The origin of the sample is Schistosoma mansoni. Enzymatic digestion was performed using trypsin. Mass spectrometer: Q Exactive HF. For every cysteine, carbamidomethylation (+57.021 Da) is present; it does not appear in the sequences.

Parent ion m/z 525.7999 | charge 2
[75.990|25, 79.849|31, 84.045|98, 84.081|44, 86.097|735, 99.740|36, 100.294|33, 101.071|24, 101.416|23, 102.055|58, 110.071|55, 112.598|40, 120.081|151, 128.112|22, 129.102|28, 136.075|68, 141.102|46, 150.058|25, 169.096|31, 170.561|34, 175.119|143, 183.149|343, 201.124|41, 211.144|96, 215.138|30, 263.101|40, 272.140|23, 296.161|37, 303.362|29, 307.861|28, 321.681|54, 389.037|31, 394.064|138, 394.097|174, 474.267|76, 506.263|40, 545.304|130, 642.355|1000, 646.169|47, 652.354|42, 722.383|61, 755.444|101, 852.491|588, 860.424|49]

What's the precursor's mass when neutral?
Using (m/z − 1.00728) × 2, the mass is 1049.585 Da.

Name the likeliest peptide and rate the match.
[+42.0106]-GVPLPAVAER, probability 99%

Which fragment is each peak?
84.045 (immonium E-H2O); 86.097 (immonium L/I); 102.055 (immonium E); 141.102 (PA-CO internal); 169.096 (PA internal); 175.119 (y1); 183.149 (PL-CO internal); 211.144 (PL internal); 296.161 (b3); 321.681 (y6++); 474.267 (y4); 545.304 (y5); 642.355 (y6); 755.444 (y7); 852.491 (y8)

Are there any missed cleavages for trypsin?
None were missed.

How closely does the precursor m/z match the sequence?
Theory gives m/z 525.8007; the error is then -1.6 ppm.

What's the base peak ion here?
For m/z 642.355, the assignment is y6: the last 6 residues (PAVAER), charge 1+.